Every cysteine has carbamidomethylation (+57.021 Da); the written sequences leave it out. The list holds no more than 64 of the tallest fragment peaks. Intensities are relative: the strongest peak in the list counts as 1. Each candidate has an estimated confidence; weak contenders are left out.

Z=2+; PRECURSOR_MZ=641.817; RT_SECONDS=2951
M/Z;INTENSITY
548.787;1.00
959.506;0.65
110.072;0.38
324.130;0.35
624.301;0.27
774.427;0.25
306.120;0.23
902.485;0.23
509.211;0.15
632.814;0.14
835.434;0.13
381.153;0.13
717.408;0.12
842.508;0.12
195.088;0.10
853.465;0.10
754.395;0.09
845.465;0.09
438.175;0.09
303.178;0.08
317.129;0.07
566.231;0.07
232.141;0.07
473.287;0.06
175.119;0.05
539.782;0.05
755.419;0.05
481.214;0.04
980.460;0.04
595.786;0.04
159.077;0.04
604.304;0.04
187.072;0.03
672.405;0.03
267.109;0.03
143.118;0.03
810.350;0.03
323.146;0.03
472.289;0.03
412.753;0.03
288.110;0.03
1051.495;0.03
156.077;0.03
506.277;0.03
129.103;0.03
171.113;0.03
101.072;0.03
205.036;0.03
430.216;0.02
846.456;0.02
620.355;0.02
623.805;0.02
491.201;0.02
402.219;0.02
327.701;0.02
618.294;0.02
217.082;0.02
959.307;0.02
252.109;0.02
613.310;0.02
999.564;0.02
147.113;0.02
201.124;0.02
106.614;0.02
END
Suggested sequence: GEHGGAGPFGLAGR
Confidence in the match: near certain, 99%
Close rivals: none
Mods: none | Chemical formula: C55H83N19O17 | Calculated mass: 1281.6214 Da | Cleavages seen: 12 of 13 | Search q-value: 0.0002 | From protein: Emb-9 (WBGene00092082, A0A2A6BQ56) | Location: 1503-1516 | Stretches of unproven order: G10-L11
Peak labels:
imm. H: 110.072
internal-GL-CO: 143.118
a2: 159.077
internal-GL: 171.113
y1: 175.119
b2: 187.072
internal-HG: 195.088
y2: 232.141
internal-HGG: 252.109
internal-EH: 267.109
y3: 303.178
b3-H2O: 306.120
internal-HGGA: 323.146
b3: 324.130
b4: 381.153
b5: 438.175
y5: 473.287
a6: 481.214
b6-H2O: 491.201
b6: 509.211
y12^2: 548.787
b7: 566.231
y13-H2O^2: 604.304
y13^2: 613.310
y6: 620.355
p-H2O^2: 632.814
y7: 717.408
y8: 774.427
b9: 810.350
y9: 845.465
y10: 902.485
y11: 959.506
b11: 980.460
b12: 1051.495

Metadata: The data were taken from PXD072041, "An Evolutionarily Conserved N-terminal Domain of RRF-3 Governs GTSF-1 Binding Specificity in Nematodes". The study covers Caenorhabditis briggsae and Pristionchus pacificus. Sample conditions: material: whole animals (gravid adults); genotype: wild type; treatment: IgG control (rabbit IgG); time: adult; extract: immunoprecipitation. The protease here was trypsin. The measurements used Q Exactive Plus as the mass spectrometer and HCD for fragmentation.